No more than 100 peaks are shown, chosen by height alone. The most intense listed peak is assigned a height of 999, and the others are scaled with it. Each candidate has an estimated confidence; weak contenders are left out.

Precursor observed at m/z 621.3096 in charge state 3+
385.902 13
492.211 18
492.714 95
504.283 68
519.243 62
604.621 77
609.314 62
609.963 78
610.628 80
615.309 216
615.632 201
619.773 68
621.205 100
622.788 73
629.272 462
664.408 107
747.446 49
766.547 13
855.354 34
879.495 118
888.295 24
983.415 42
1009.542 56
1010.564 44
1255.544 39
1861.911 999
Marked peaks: 492.211 b8(2+); 504.283 y8(2+); 615.309 p-H2O(3+); 615.632 p-NH3(3+); 629.272 b5; 664.408 y5; 747.446 y6-H2O; 855.354 b7; 879.495 y7; 983.415 b8; 1255.544 b11; 1861.911 p
ID: EHSFQPEQNTGK(+86.04)VFK
Match confidence: weak
Next best: none in contention

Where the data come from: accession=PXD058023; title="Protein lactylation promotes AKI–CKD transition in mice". The biological source of the sample is Mus musculus. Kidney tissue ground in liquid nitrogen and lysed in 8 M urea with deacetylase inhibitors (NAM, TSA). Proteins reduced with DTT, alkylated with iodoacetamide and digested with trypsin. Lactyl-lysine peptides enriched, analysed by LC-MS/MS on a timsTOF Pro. Sample conditions: material: kidney. The sample was digested using trypsin. Instrument: timsTOF Pro. The software merged each recognised isotope cluster into one peak at charge 1.